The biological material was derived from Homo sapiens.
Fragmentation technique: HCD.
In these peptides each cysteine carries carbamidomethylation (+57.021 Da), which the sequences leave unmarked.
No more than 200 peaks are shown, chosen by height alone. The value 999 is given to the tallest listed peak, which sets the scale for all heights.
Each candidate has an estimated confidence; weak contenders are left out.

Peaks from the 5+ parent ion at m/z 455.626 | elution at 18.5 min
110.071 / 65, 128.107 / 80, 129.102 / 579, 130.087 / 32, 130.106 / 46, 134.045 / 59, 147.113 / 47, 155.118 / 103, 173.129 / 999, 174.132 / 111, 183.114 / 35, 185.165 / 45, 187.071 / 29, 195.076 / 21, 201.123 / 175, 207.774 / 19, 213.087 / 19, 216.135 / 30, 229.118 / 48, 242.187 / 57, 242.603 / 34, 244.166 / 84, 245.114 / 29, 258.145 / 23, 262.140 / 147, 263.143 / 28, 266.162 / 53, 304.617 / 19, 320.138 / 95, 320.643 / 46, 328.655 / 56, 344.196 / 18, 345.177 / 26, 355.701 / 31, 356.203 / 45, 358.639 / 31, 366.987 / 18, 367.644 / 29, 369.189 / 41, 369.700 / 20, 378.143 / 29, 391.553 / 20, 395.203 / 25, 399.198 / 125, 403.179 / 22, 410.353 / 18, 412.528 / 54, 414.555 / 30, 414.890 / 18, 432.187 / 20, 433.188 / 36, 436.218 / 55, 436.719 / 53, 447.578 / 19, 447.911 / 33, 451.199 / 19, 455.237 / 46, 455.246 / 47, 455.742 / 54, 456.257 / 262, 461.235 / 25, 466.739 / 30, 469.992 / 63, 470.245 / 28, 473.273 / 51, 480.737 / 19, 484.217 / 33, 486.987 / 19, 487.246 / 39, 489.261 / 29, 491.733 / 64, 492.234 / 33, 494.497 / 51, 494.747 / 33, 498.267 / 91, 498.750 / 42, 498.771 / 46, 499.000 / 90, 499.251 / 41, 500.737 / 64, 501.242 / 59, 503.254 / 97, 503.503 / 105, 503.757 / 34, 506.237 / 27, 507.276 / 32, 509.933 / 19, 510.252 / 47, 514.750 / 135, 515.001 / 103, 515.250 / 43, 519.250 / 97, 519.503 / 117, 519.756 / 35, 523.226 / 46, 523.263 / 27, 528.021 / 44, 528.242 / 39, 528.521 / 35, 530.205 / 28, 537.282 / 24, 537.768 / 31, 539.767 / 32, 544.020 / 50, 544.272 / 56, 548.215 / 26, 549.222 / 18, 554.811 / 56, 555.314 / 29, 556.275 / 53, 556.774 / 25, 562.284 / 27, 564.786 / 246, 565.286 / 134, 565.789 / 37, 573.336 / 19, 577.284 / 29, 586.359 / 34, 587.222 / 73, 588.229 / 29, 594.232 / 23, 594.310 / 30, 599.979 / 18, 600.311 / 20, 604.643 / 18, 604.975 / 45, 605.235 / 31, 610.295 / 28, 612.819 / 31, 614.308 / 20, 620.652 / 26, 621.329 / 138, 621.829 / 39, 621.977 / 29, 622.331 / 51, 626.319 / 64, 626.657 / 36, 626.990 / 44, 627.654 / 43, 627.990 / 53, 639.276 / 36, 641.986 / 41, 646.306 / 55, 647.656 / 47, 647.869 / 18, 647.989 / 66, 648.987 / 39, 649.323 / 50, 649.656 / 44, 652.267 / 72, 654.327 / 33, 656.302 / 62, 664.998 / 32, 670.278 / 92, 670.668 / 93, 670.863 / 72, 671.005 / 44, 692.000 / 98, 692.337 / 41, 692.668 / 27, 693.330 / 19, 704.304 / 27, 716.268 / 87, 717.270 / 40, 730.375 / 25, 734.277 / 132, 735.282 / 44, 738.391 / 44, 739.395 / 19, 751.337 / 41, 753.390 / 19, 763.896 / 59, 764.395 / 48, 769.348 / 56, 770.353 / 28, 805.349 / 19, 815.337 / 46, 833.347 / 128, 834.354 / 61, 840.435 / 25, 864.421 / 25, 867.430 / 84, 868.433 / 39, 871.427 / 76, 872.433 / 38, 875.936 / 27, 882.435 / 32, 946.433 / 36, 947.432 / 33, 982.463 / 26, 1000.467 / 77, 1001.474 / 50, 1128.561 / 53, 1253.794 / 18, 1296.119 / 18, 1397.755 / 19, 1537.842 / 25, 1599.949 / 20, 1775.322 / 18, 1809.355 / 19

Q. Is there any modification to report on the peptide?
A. Reportable modification: yes; oxidation on M4.

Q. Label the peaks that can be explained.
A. 134.045: y1 +D, 262.140: y2 +K, 399.198: y3 +H, 528.242: y4 +E, 656.302: y5 +Q, 328.655: y5++, 871.427: y7 +SK, 436.218: y7++, 1000.467: y8 +E, 500.737: y8++, 1128.561: y9 +K, 564.786: y9++, 621.329: y10++ +I, 414.555: y10+++, 670.863: y11++ +V, 447.578: y11+++, 763.896: y13++ +GE, 599.979: y15+++ +RD, 692.000: y17+++ +EM[Oxidation], 201.123: b2 +TV, 805.349: b7, 403.179: b7++, 245.114: y2-NH3, 639.276: y5-NH3, 320.138: y5-NH3++, 982.463: y8-H2O, 491.733: y8-H2O++, 556.275: y9-NH3++, 612.819: y10-NH3++, 183.114: b2-H2O, 173.129: a2, 344.196: int SKQ, 345.177: int KES, 395.203: int EHK, 433.188: int EM[Oxidation]R, 473.273: int KESK, 523.263: int KQEH, 548.215: int EM[Oxidation]RD, 110.071: imm(H), 174.132: a2 M+1, 263.143: y2 M+1, 320.643: y5-NH3++ M+1, 414.890: y10+++ M+1, 436.719: y7++ M+1, 492.234: y8-H2O++ M+1, 501.242: y8++ M+1, 549.222: int EM[Oxidation]RD M+1, 556.774: y9-NH3++ M+1, 565.286: y9++ M+1, 565.789: y9++ M+2, 600.311: y15+++ M+1, 621.829: y10++ M+1, 622.331: y10++ M+2, 692.337: y17+++ M+1, 692.668: y17+++ M+2, 764.395: y13++ M+1, 872.433: y7 M+1, 1001.474: y8 M+1

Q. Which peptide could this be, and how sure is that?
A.
  TVEM[Oxidation]RDGEVIKESKQEHKD - almost certain

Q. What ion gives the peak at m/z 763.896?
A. The ion observed at m/z 763.896 is y13++. It represents the last 13 residues (GEVIKESKQEHKD), charge 2+.

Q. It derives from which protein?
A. Glial fibrillary acidic protein (GFAP, P14136), residues 412 to 430.